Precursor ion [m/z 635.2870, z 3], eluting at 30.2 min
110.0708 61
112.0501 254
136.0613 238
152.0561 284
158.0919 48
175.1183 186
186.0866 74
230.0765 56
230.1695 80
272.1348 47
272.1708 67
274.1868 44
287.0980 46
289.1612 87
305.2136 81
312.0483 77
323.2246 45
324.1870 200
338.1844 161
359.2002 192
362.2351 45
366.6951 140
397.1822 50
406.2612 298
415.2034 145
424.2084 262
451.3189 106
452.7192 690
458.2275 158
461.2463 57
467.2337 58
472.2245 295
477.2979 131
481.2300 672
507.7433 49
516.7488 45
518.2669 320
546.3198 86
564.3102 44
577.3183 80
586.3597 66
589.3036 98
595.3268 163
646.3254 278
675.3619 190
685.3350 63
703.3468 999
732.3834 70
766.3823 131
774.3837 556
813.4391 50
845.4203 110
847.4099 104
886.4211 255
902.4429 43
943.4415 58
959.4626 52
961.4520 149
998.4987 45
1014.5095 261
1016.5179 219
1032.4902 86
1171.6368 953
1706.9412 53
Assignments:
ion	m/z
y1	175.1183
y3	289.1612
y5	461.2463
y6	518.2669
y7	589.3036
y8	646.3254
y9	703.3468
y10	774.3837
y11	845.4203
y12	902.4429
y13	959.4626
b1	406.2612
b2	477.2979
y1-NH3	158.0919
y3-NH3	272.1348
y9-H2O	685.3350
b3-H3PO4	546.3198
b4-H3PO4	675.3619
b5-H3PO4	732.3834
b6-H3PO4	847.4099
b8-H3PO4	961.4520
b9-H3PO4	1032.4902
int. GGA	186.0866
int. GDG	230.0765
int. GDGG	287.0980
intact tag	305.2136
Sequence: (tmtpro)-TAS(ph)EGDGGAAGGAGTAGGR (99%)
PTMs: a TMTpro tag on the N-terminus and phosphorylation on S3 | Formula: C65[13C]7H120N23[15N]2O33P | Calculated mass: 1902.8394 Da | Mass error: -0.1 ppm | Matched intensity: 39% | Bonds covered: 13 of 18 | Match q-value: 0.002 | Source protein: Insulin receptor substrate 2 (Irs2, P81122) | Location: 360-378 | Observed mass: 1902.839 Da | Order taken from the database: S3-D6, T15-A16

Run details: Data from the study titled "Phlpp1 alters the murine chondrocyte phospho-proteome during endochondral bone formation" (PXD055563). Sample organism: Mus musculus. Sample details: material: chondrocytes; extract: phosphopeptide enriched (Fe-NTA); fraction: 01. The enzyme used for digestion was trypsin. The measurements were made on Orbitrap Fusion Lumos.